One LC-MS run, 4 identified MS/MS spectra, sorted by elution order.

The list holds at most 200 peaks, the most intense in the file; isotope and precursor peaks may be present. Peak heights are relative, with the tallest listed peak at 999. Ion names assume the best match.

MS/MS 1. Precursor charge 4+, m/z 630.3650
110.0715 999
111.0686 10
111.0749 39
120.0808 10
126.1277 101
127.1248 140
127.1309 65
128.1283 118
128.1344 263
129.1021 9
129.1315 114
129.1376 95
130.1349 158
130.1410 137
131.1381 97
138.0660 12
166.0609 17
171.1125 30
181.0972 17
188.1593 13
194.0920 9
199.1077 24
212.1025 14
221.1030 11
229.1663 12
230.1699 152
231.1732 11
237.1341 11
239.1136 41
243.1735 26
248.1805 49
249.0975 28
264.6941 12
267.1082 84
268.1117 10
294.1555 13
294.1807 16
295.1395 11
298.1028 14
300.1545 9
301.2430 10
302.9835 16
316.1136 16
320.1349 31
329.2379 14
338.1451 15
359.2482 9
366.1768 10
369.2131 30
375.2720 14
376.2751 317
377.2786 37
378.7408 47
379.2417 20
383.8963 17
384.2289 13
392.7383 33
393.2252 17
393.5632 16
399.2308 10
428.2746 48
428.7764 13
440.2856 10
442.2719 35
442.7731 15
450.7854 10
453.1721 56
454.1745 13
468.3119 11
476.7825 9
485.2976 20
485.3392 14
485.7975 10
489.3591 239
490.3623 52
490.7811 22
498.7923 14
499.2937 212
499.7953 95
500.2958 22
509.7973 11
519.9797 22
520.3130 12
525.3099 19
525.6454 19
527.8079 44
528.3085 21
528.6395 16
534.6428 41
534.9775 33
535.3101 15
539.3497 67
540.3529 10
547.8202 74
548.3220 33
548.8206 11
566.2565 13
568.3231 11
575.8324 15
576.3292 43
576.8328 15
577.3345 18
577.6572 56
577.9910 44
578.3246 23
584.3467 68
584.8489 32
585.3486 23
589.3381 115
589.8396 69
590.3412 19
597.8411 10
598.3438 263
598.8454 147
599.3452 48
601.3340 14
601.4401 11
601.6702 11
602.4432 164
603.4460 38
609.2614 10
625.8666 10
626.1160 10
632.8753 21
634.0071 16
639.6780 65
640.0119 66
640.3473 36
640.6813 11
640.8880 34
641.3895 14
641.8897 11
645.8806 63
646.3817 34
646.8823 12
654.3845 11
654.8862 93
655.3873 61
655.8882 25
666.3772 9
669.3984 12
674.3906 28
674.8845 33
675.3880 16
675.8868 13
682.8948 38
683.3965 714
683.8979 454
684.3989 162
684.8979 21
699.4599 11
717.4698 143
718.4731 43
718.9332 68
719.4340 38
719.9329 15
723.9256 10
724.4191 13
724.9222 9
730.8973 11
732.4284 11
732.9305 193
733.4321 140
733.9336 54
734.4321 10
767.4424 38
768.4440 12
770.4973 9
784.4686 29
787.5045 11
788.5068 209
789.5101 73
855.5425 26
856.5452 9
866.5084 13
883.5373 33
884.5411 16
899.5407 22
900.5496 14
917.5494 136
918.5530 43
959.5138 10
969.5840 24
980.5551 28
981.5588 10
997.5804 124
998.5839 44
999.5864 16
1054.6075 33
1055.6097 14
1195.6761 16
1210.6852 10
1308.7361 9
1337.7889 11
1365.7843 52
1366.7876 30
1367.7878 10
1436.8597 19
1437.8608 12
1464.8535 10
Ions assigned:
110.0715 imm(H)
111.0749 imm(H) isotope
126.1277 reporter ion
127.1248 reporter ion
127.1309 reporter ion
128.1283 reporter ion
128.1344 reporter ion
129.1315 reporter ion
129.1376 reporter ion
130.1349 reporter ion
130.1410 reporter ion
131.1381 reporter ion
171.1125 internal-LG
181.0972 internal-PT-H2O
199.1077 internal-PT
212.1025 internal-NP
230.1699 cleaved tag
231.1732 cleaved tag isotope
237.1341 internal-VH
239.1136 internal-HE-CO
243.1735 b(2)++
249.0975 internal-HE-H2O
267.1082 internal-HE
268.1117 internal-HE isotope
294.1555 internal-GVH
298.1028 internal-EAD-H2O
300.1545 internal-ADL
301.2430 a(1)
316.1136 internal-EAD
320.1349 internal-HEA-H2O
329.2379 b(1)
338.1451 internal-HEA
359.2482 y(1)-NH3
366.1768 internal-VHE
369.2131 internal-PTLG
376.2751 y(1)
377.2786 y(1) isotope
392.7383 b(5)++
442.2719 b(6)++
442.7731 b(6)++ isotope
453.1721 internal-HEAD
454.1745 internal-HEAD isotope
468.3119 b(2)-NH3
485.3392 b(2)
489.3591 y(2)
490.3623 y(2) isotope
490.7811 b(7)-NH3++
499.2937 b(7)++
499.7953 b(7)++ isotope
500.2958 b(7)++ 2nd isotope
527.8079 y(7)++
528.3085 y(7)++ isotope
534.6428 b(13)+++
534.9775 b(13)+++ isotope
535.3101 b(13)+++ 2nd isotope
539.3497 b(3)-NH3
540.3529 b(3)-NH3 isotope
547.8202 b(8)++
548.3220 b(8)++ isotope
548.8206 b(8)++ 2nd isotope
577.6572 b(14)+++
577.9910 b(14)+++ isotope
578.3246 b(14)+++ 2nd isotope
589.3381 b(9)-H2O++
589.8396 b(9)-H2O++ isotope
590.3412 b(9)-H2O++ 2nd isotope
598.3438 b(9)++
598.8454 b(9)++ isotope
599.3452 b(9)++ 2nd isotope
601.3340 b(15)+++
601.6702 b(15)+++ isotope
602.4432 y(3)
603.4460 y(3) isotope
625.8666 prec-H2O++++
626.1160 prec-NH3++++
639.6780 b(16)+++
640.0119 b(16)+++ isotope
640.3473 b(16)+++ 2nd isotope
640.6813 b(16)+++ 3rd isotope
645.8806 b(10)-H2O++
646.3817 b(10)-H2O++ isotope
646.8823 b(10)-H2O++ 2nd isotope
654.8862 b(10)++
655.3873 b(10)++ isotope
655.8882 b(10)++ 2nd isotope
674.3906 b(11)-H2O++
674.8845 b(11)-NH3++
675.3880 b(11)-NH3++ isotope
675.8868 b(11)-NH3++ 2nd isotope
683.3965 b(11)++
683.8979 b(11)++ isotope
684.3989 b(11)++ 2nd isotope
684.8979 b(11)++ 3rd isotope
699.4599 y(4)-H2O
717.4698 y(4)
718.4731 y(4) isotope
723.9256 b(12)-H2O++
724.4191 b(12)-NH3++
724.9222 b(12)-NH3++ isotope
732.9305 b(12)++
733.4321 b(12)++ isotope
733.9336 b(12)++ 2nd isotope
734.4321 b(12)++ 3rd isotope
767.4424 b(5)-NH3
768.4440 b(5)-NH3 isotope
770.4973 y(5)-H2O
784.4686 b(5)
788.5068 y(5)
789.5101 y(5) isotope
855.5425 a(6)
856.5452 a(6) isotope
866.5084 b(6)-NH3
883.5373 b(6)
884.5411 b(6) isotope
899.5407 y(6)-H2O
900.5496 y(6)-H2O isotope
917.5494 y(6)
918.5530 y(6) isotope
969.5840 a(7)
980.5551 b(7)-NH3
981.5588 b(7)-NH3 isotope
997.5804 b(7)
998.5839 b(7) isotope
999.5864 b(7) 2nd isotope
1054.6075 y(7)
1055.6097 y(7) isotope
1195.6761 b(9)
1337.7889 a(11)
1365.7843 b(11)
1366.7876 b(11) isotope
1367.7878 b(11) 2nd isotope
1436.8597 a(12)
1437.8608 a(12) isotope
1464.8535 b(12)
Potential peptides: {"(tmt)-VRAPMVNPTLGVHEADLLK(tmt)": "99%"}
Modifications: a TMT 6/10/11-plex tag on the N-terminus and a TMT 6/10/11-plex tag on K19
Matched intensity: 88%
Bond coverage: 16 of 18
From protein: NAD(P) transhydrogenase, mitochondrial (NNT, A0A3Q2HMT7)
Neutral mass: 2517.431 Da
Stretches of unproven order: A3-M5

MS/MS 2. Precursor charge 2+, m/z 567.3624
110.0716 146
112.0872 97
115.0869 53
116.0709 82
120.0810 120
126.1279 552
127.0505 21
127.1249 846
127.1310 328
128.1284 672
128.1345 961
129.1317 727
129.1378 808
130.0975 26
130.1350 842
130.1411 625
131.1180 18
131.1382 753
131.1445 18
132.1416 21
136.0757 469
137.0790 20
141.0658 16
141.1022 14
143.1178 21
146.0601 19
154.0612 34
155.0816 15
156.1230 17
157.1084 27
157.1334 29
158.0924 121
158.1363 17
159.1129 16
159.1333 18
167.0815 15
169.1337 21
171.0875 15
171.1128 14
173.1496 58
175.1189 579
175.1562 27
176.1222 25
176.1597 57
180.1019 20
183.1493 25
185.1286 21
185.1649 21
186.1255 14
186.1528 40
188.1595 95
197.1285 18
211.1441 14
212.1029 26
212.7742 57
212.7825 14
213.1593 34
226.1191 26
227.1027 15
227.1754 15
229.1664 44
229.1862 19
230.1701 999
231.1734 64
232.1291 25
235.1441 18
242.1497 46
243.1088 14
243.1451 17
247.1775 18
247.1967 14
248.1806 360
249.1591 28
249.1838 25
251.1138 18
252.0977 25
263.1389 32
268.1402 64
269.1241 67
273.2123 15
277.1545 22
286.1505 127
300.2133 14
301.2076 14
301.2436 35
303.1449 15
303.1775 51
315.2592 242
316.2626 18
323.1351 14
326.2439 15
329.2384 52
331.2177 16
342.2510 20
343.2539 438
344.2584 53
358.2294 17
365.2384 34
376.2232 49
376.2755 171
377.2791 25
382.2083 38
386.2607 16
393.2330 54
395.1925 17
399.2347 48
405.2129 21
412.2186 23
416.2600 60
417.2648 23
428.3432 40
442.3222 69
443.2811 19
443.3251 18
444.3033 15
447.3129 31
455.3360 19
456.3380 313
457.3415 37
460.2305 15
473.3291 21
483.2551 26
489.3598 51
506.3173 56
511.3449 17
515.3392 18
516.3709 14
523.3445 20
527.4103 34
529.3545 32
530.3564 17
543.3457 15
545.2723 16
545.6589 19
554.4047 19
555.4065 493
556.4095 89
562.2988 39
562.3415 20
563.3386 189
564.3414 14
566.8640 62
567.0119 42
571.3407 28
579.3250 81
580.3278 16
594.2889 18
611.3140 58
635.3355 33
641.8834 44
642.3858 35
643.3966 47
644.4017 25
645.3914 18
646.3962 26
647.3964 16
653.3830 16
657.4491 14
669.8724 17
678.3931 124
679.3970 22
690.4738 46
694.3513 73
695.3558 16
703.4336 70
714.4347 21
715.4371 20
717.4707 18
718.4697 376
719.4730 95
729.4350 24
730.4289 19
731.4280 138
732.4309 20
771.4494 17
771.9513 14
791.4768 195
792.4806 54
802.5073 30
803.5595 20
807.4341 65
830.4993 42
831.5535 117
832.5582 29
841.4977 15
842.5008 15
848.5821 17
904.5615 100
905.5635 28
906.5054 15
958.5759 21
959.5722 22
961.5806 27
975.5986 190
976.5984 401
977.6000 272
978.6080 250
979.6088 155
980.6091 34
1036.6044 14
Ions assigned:
112.0872 imm(R-NH3)
126.1279 reporter ion
127.1249 reporter ion
127.1310 reporter ion
128.1284 reporter ion
128.1345 reporter ion
129.1317 reporter ion
129.1378 reporter ion
130.1350 reporter ion
130.1411 reporter ion
131.1382 reporter ion
131.1445 reporter ion
132.1416 reporter ion isotope
136.0757 imm(Y)
137.0790 imm(Y) isotope
157.1084 y(1)-H2O
158.0924 y(1)-NH3
175.1189 y(1)
176.1222 y(1) isotope
185.1649 internal-IV-CO
213.1593 internal-IV
230.1701 cleaved tag
231.1734 cleaved tag isotope
235.1441 internal-VY-CO
242.1497 internal-LQ
249.1591 internal-YL-CO
263.1389 internal-VY
277.1545 internal-YL
286.1505 y(2)-NH3
303.1775 y(2)
315.2592 a(1)
316.2626 a(1) isotope
343.2539 b(1)
344.2584 b(1) isotope
376.2232 internal-IVY
399.2347 y(3)-NH3
405.2129 internal-YLQ
416.2600 y(3)
417.2648 y(3) isotope
428.3432 a(2)
456.3380 b(2)
457.3415 b(2) isotope
527.4103 a(3)
555.4065 b(3)
556.4095 b(3) isotope
562.2988 y(4)-NH3
579.3250 y(4)
580.3278 y(4) isotope
678.3931 y(5)
679.3970 y(5) isotope
690.4738 a(4)
718.4697 b(4)
719.4730 b(4) isotope
791.4768 y(6)
792.4806 y(6) isotope
803.5595 a(5)
831.5535 b(5)
832.5582 b(5) isotope
Potential peptides: {"(tmt)-LIVYLQR": "99%"}
Modifications: a TMT 6/10/11-plex tag on the N-terminus
Matched intensity: 69%
Bond coverage: 6 of 6
From protein: Thiamine-triphosphatase (THTPA, F7DU01)
Neutral mass: 1132.710 Da
Stretches of unproven order: none

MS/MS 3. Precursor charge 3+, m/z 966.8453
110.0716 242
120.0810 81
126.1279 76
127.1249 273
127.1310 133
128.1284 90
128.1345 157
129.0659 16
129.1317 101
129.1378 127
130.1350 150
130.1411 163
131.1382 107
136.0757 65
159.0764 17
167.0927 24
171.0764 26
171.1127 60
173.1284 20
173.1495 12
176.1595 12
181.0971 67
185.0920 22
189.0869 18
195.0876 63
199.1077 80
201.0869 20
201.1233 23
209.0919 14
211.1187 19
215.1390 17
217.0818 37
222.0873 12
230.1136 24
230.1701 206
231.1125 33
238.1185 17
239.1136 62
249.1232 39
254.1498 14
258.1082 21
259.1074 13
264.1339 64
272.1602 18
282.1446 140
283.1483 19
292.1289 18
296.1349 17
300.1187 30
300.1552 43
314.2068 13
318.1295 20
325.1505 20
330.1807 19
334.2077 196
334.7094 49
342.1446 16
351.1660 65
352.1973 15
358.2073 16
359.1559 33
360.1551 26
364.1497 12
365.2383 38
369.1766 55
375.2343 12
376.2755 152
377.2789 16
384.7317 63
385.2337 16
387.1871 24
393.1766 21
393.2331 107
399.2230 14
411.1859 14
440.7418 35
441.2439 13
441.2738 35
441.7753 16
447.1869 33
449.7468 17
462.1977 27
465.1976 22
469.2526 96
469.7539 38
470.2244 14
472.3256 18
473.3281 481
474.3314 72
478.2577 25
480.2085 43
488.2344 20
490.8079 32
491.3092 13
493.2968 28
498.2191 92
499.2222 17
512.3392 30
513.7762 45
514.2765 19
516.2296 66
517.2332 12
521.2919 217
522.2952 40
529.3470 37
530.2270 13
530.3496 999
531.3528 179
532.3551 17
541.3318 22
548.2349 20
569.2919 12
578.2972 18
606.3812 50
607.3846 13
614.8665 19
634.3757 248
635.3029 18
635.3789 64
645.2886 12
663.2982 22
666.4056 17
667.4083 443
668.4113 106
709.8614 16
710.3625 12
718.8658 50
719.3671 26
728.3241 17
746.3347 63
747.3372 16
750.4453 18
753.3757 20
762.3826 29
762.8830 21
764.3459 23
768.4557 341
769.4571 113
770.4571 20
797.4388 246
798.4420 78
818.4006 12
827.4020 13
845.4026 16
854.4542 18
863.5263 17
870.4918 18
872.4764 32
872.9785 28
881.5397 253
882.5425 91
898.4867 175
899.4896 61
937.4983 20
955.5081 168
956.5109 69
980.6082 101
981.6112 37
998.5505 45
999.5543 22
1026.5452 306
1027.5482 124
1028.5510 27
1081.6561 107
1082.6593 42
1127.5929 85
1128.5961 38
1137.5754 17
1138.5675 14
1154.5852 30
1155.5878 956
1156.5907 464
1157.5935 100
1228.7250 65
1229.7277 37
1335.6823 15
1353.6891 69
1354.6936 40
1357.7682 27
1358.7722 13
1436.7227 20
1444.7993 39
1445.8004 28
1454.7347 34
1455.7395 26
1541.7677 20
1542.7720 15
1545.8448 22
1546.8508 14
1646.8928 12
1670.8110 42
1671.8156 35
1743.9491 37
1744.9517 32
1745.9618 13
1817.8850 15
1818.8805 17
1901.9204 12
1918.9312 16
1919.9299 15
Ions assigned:
110.0716 imm(H)
120.0810 imm(F)
126.1279 reporter ion
127.1249 reporter ion
127.1310 reporter ion
128.1284 reporter ion
128.1345 reporter ion
129.0659 internal-GA
129.1317 reporter ion
129.1378 reporter ion
130.1350 reporter ion
130.1411 reporter ion
131.1382 reporter ion
136.0757 imm(Y)
159.0764 internal-TG
167.0927 internal-HG-CO
171.0764 internal-TS-H2O
171.1127 internal-PT-CO
173.1284 internal-TV-CO
181.0971 internal-PT-H2O
189.0869 internal-TS
195.0876 internal-HG
199.1077 internal-PT
201.0869 internal-AE
201.1233 internal-TV
211.1187 internal-TH-CO
215.1390 internal-LT
217.0818 internal-SE
230.1136 internal-TGA
230.1701 cleaved tag
231.1125 internal-FT-H2O
239.1136 internal-TH
249.1232 internal-FT
258.1082 internal-GAE
282.1446 internal-PTT-H2O
283.1483 internal-PTT-H2O isotope
296.1349 internal-THG
300.1187 internal-TSE-H2O
300.1552 internal-PTT
314.2068 internal-TVL
318.1295 internal-TSE
334.2077 y(4)++
334.7094 y(4)++ isotope
352.1973 internal-LTH
359.1559 internal-TGAE
364.1497 internal-SEF
365.2383 a(1)
376.2755 y(1)
377.2789 y(1) isotope
384.7317 y(5)++
385.2337 y(5)++ isotope
387.1871 internal-PTTS
393.1766 internal-YTGA
393.2331 b(1)
441.2738 y(6)++
441.7753 y(6)++ isotope
465.1976 internal-TSEF
473.3281 y(2)
474.3314 y(2) isotope
490.8079 y(7)++
491.3092 y(7)++ isotope
493.2968 a(2)
512.3392 y(3)-H2O
516.2296 internal-PTTSE
517.2332 internal-PTTSE isotope
521.2919 b(2)
522.2952 b(2) isotope
530.3496 y(3)
531.3528 y(3) isotope
532.3551 y(3) 2nd isotope
541.3318 y(8)++
606.3812 a(3)
607.3846 a(3) isotope
614.8665 y(9)++
634.3757 b(3)
635.3789 b(3) isotope
663.2982 internal-PTTSEF
667.4083 y(4)
668.4113 y(4) isotope
750.4453 y(5)-H2O
768.4557 y(5)
769.4571 y(5) isotope
770.4571 y(5) 2nd isotope
797.4388 b(4)
798.4420 b(4) isotope
863.5263 y(6)-H2O
870.4918 a(5)
872.4764 y(14)++
872.9785 y(14)++ isotope
881.5397 y(6)
882.5425 y(6) isotope
898.4867 b(5)
899.4896 b(5) isotope
937.4983 b(6)-H2O
955.5081 b(6)
956.5109 b(6) isotope
980.6082 y(7)
981.6112 y(7) isotope
998.5505 a(7)
999.5543 a(7) isotope
1026.5452 b(7)
1027.5482 b(7) isotope
1028.5510 b(7) 2nd isotope
1081.6561 y(8)
1082.6593 y(8) isotope
1127.5929 a(8)
1128.5961 a(8) isotope
1137.5754 b(8)-H2O
1155.5878 b(8)
1156.5907 b(8) isotope
1157.5935 b(8) 2nd isotope
1228.7250 y(9)
1229.7277 y(9) isotope
1335.6823 b(10)-H2O
1353.6891 b(10)
1354.6936 b(10) isotope
1357.7682 y(10)
1358.7722 y(10) isotope
1436.7227 b(11)-H2O
1444.7993 y(11)
1445.8004 y(11) isotope
1454.7347 b(11)
1455.7395 b(11) isotope
1541.7677 b(12)
1542.7720 b(12) isotope
1545.8448 y(12)
1546.8508 y(12) isotope
1646.8928 y(13)
1670.8110 b(13)
1671.8156 b(13) isotope
1743.9491 y(14)
1744.9517 y(14) isotope
1745.9618 y(14) 2nd isotope
1817.8850 b(14)
1818.8805 b(14) isotope
1918.9312 b(15)
1919.9299 b(15) isotope
Potential peptides: {"(tmt)-YQLYTGAEPTTSEFTVLTHGPK(tmt)": "99%"}
Modifications: a TMT 6/10/11-plex tag on the N-terminus and a TMT 6/10/11-plex tag on K22
Matched intensity: 88%
Bond coverage: 21 of 21
From protein: Sarcalumenin (SRL, F6WRB4)
Neutral mass: 2897.514 Da
Stretches of unproven order: none

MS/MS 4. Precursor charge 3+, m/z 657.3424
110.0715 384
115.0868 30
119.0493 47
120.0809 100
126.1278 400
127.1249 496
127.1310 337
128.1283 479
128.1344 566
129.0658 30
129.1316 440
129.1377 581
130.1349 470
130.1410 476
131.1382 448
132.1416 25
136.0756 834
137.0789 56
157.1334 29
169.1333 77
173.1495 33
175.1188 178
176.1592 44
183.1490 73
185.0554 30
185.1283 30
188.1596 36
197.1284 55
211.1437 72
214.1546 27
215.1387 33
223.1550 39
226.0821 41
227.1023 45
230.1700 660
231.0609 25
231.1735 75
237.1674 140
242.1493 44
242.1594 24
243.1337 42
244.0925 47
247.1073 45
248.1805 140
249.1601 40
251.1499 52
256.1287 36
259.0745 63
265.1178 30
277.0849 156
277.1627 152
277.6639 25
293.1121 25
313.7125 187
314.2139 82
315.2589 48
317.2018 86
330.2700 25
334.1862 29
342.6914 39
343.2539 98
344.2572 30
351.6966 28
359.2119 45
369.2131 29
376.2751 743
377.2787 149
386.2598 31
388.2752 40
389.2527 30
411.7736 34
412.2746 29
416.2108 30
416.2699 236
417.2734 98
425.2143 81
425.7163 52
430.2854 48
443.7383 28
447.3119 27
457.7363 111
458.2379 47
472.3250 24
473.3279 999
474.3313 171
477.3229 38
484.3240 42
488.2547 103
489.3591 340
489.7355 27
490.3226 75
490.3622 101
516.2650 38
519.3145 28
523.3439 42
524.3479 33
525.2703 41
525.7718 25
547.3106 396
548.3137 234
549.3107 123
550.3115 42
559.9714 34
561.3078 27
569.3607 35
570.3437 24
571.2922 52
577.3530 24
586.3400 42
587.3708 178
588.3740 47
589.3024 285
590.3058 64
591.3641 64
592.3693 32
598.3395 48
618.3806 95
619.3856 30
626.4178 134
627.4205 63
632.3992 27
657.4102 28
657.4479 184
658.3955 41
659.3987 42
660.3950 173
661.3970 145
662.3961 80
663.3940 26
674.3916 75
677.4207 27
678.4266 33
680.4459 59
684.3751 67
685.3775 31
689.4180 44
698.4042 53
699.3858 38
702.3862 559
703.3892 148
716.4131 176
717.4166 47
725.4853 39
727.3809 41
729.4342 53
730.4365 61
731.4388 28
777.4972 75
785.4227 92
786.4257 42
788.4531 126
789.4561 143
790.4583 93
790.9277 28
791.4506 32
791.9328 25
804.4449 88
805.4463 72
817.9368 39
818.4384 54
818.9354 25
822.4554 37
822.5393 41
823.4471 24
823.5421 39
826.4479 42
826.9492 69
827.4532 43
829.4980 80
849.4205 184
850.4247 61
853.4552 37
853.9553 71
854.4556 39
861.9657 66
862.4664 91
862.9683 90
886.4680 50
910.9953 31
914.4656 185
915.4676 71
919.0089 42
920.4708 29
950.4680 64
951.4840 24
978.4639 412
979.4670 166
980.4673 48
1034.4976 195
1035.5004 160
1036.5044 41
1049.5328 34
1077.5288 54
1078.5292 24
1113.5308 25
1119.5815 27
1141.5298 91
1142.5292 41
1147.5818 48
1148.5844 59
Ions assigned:
126.1278 reporter ion
127.1249 reporter ion
127.1310 reporter ion
128.1283 reporter ion
128.1344 reporter ion
129.1316 reporter ion
129.1377 reporter ion
130.1349 reporter ion
130.1410 reporter ion
131.1382 reporter ion
132.1416 reporter ion isotope
136.0756 imm(Y)
137.0789 imm(Y) isotope
197.1284 internal-TL-H2O
215.1387 internal-TL
226.0821 internal-EN-H2O
230.1700 cleaved tag
231.1735 cleaved tag isotope
237.1674 y(2)++
243.1337 internal-LE
244.0925 internal-EN
259.0745 internal-M(ox)E-H2O
265.1178 internal-EY-CO
277.0849 internal-M(ox)E
293.1121 internal-EY
359.2119 b(1)
376.2751 y(1)
377.2787 y(1) isotope
473.3279 y(2)
474.3313 y(2) isotope
488.2547 b(2)
561.3078 y(7)++
569.3607 y(3)-H2O
570.3437 y(3)-NH3
571.2922 b(3)-H2O
587.3708 y(3)
588.3740 y(3) isotope
589.3024 b(3)
590.3058 b(3) isotope
674.3916 a(4)
684.3751 b(4)-H2O
685.3775 b(4)-H2O isotope
698.4042 y(4)-H2O
699.3858 y(4)-NH3
702.3862 b(4)
703.3892 b(4) isotope
716.4131 y(4)
717.4166 y(4) isotope
785.4227 b(5)-CH4SO
786.4257 b(5)-CH4SO isotope
829.4980 y(5)
849.4205 b(5)
850.4247 b(5) isotope
914.4656 b(6)-CH4SO
915.4676 b(6)-CH4SO isotope
950.4680 a(6)
978.4639 b(6)
979.4670 b(6) isotope
980.4673 b(6) 2nd isotope
1077.5288 b(7)-CH4SO
1078.5292 b(7)-CH4SO isotope
1113.5308 a(7)
1141.5298 b(7)
1142.5292 b(7) isotope
Potential peptides: {"(tmt)-EETLM(ox)EYLENPK(tmt)": "99%"}
Modifications: a TMT 6/10/11-plex tag on the N-terminus, oxidation on M5 and a TMT 6/10/11-plex tag on K12
Matched intensity: 58%
Bond coverage: 11 of 11
Neutral mass: 1969.005 Da
Stretches of unproven order: none
Probably mixed in: (tmt)-SLFSSAENEPPVPLVR (3+, m/z 657.69): y(1) 175.1188, b(2) 430.2854, y(4) 484.3240, b(3) 577.3530, y(6) 680.4459, y(7) 777.4972, b(6) 822.4554

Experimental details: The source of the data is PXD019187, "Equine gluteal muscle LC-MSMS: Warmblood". The origin of the sample is Equus caballus. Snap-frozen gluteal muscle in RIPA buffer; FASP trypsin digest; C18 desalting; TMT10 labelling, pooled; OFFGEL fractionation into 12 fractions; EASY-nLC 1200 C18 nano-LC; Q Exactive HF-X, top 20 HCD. Experimental condition: strain: Warmblood; material: gluteus medius muscle; mixed groups: myofibrillar myopathy and control horses in one TMT10 set; extract: RIPA buffer protein extract, tryptic peptides. The digestion used trypsin.